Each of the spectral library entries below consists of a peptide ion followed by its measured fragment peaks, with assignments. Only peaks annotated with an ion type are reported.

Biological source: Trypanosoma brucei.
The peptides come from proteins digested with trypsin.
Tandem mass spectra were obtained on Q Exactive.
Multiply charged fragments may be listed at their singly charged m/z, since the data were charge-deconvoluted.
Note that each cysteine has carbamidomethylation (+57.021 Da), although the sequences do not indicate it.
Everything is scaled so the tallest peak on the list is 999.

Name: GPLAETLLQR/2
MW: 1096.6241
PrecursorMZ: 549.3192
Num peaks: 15
127.09 437 a2
155.08 757 b2
175.12 204 y1
183.15 117 internal PL-CO
211.14 73 internal PL
240.17 113 a3
268.17 261 b3
416.26 114 y3
529.35 124 y4
630.39 459 y5
741.43 81 y6-H2O
759.44 663 y6
812.46 67 y7-H2O
830.47 999 y7
943.56 418 y8
ID confidence: almost certain, 99%

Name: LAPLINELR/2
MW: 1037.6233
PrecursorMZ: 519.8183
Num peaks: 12
157.13 172 a2
158.09 32 y1-NH3
175.12 164 y1
185.13 81 b2
288.20 177 y2
324.23 32 internal PLI
531.29 290 y4
567.32 34 internal PLINE
644.37 834 y5
757.46 459 y6
854.51 999 y7
925.54 26 y8
ID confidence: almost certain, 99%

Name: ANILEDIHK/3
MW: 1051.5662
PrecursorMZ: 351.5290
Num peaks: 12
110.07 854 H immonium
129.10 558 y1-H2O
130.09 458 y1-NH3
147.11 753 y1
186.09 702 b2
266.16 393 y2-H2O
284.17 759 y2
397.26 370 y3
512.28 335 y4
623.31 722 y5-H2O
641.33 999 y5
754.41 855 y6
ID confidence: almost certain, 99%

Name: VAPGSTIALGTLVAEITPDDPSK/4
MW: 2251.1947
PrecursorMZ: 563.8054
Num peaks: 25
102.06 222 E immonium
129.10 94 y1-H2O
130.09 86 y1-NH3
143.12 390 a2
147.11 72 y1
171.11 406 b2
201.09 164 internal AE
213.09 51 internal PD
215.14 185 internal TI
234.15 143 y2
300.16 46 internal VAE
313.19 85 y3-H2O
328.11 163 internal PDD
329.66 112 y6²⁺
331.20 934 y3
446.23 93 y4
527.28 197 internal PGSTIA
561.25 63 y5
608.34 58 b7-H2O
658.30 999 y6
697.39 59 b8
759.35 262 y7
872.43 49 y8
1001.48 50 y9
1072.50 45 y10
ID confidence: almost certain, 99%

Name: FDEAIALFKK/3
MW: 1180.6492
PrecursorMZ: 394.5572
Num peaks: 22
102.06 43 E immonium
120.08 999 F immonium
129.10 303 y1-H2O
130.09 51 y1-NH3
147.11 94 y1
157.13 86 internal AI-CO
185.13 67 internal AI
217.08 88 internal DE-CO
235.11 86 a2
245.08 165 internal DE
263.10 80 b2
275.21 62 y2
276.17 119 internal FK
316.11 100 internal DEA
392.14 41 b3
422.28 119 y3
463.18 27 b4
535.36 95 y4
606.40 196 y5
719.48 59 y6
790.52 58 y7
901.55 41 y8-H2O
ID confidence: almost certain, 99%